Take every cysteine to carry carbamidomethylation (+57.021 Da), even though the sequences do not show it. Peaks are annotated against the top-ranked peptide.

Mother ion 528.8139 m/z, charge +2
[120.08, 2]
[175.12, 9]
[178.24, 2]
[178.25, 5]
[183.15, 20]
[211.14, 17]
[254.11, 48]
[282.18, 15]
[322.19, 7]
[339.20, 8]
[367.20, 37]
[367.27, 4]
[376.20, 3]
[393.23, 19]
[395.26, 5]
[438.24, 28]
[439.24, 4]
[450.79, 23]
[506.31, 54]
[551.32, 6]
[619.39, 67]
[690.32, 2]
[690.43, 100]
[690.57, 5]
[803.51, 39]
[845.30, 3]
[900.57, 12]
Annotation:
y6	690.43
y5	619.39
y4	506.31
b3	254.11
y7	803.51
b4	367.20
b5	438.24
y8++	450.79
int. PL-CO	183.15
y3	393.23
int. PL	211.14
int. APL	282.18
y8	900.57
y1	175.12
a4	339.20
y2	322.19
b6	551.32
int. PLAI	395.26
y3-NH3	376.20
imm. F	120.08
Call: [Formyl]-GAPLAIIAFR
Match probability: 90%
Alternatives: none close
PTMs: formylation on the N-terminus | Precursor error: +0.5 ppm | Species: Caenorhabditis elegans

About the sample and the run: Source organism: Caenorhabditis elegans. The peptides result from digestion with trypsin. Precursors were fragmented using HCD; instrument: Orbitrap Fusion Lumos.